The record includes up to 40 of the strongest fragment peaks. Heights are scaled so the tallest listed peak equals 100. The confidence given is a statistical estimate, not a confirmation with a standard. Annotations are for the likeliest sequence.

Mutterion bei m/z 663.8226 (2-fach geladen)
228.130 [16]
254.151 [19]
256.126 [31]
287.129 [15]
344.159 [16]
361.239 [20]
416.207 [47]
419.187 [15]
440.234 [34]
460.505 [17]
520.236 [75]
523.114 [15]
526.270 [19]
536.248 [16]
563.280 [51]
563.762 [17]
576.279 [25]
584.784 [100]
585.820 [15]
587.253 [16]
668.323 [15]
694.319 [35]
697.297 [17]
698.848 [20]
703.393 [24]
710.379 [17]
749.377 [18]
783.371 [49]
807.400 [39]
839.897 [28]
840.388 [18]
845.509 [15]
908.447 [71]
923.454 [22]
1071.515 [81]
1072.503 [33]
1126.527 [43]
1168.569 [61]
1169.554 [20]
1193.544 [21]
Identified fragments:
416.207 → y4
563.280 → y5 +F
694.319 → y6 +M
807.400 → y7 +I
908.447 → y8 +T
1071.515 → y9 +Y
536.248 → y9 2+
1168.569 → y10 +P
584.784 → y10 2+
256.126 → b2 +[Carbamidomethyl]-TP
419.187 → b3 +Y
520.236 → b4 +T
576.279 → y10-NH3 2+
228.130 → a2
Proposed peptide: [Carbamidomethyl]-TPYTIMFGPDK 85%
Modifications: carbamidomethylation on the N-terminus
Formula: C61H91N13O18S
Calculated monoisotopic mass: 1325.6326 Da
Error: -1.5 ppm
Organism: Homo sapiens
Precursor neutral mass: 1325.631 Da
Residues whose order the peaks leave open: G8-K11

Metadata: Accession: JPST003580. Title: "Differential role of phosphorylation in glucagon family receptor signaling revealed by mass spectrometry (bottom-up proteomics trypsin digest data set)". The sample derives from Homo sapiens. FreeStyle 293-F lysates; anti-FLAG (or streptavidin) enrichment on AssayMap Bravo; reduction, alkylation, trypsin/Lys-C digest; nanoElute C18 80 min gradient on timsTOF Pro, DDA-PASEF and DIA-PASEF; Mascot search and Skyline quantification. Sample conditions: strain: FreeStyle 293-F; material: cells; treatment: vehicle (DMSO); time: 10 min. The digest was prepared with trypsin.